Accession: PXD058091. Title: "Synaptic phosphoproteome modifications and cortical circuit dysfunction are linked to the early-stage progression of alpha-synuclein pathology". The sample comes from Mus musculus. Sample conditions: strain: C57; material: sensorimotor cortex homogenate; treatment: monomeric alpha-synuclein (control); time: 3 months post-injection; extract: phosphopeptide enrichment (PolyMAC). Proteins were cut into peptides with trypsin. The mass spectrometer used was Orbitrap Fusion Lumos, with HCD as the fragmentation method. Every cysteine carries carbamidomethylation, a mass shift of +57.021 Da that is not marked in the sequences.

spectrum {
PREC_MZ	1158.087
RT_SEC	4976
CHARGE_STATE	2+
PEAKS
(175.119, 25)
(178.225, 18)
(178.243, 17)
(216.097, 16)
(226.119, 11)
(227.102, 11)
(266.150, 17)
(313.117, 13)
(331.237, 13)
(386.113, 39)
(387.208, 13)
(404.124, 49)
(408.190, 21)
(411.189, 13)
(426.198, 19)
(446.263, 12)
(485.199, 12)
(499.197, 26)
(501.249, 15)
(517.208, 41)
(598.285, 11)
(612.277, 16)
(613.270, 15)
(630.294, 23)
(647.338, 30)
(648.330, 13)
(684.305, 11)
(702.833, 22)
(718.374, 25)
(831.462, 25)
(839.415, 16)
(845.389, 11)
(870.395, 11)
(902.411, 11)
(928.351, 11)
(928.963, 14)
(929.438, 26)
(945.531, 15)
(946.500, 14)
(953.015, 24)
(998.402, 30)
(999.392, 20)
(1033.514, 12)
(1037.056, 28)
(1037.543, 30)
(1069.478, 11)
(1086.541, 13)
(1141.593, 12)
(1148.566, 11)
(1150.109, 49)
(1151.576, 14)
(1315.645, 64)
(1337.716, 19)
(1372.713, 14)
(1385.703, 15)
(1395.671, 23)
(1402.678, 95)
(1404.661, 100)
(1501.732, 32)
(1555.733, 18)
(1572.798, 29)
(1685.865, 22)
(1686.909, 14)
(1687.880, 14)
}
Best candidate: ENCLILAVSPANSDLANSDALK (0.99)
Mods: only the fixed ones; Chemical formula: C97H163N27O36S; Theoretical neutral mass: 2314.1475 Da; Share of listed intensity explained: 47%; Cleavages seen: 14 of 21; From protein: Dynamin-1 (Dnm1, P39053); Observed mass: 2314.159 Da
Interpreted peaks:
216.097	a(2)
331.237	y(3)
386.113	b(3)-H2O
387.208	internal-CLI
404.124	b(3)
446.263	y(4)
485.199	internal-PANSD
499.197	b(4)-H2O
501.249	internal-NCLI
517.208	b(4)
598.285	internal-PANSDL
612.277	b(5)-H2O
613.270	b(5)-NH3
630.294	b(5)
647.338	y(6)
718.374	y(7)
831.462	y(8)
946.500	y(9)
1033.514	y(10)
1151.576	b(11)-NH3
1315.645	y(13)
1402.678	y(14)
1501.732	y(15)
1555.733	y(16)-NH3
1572.798	y(16)
1685.865	y(17)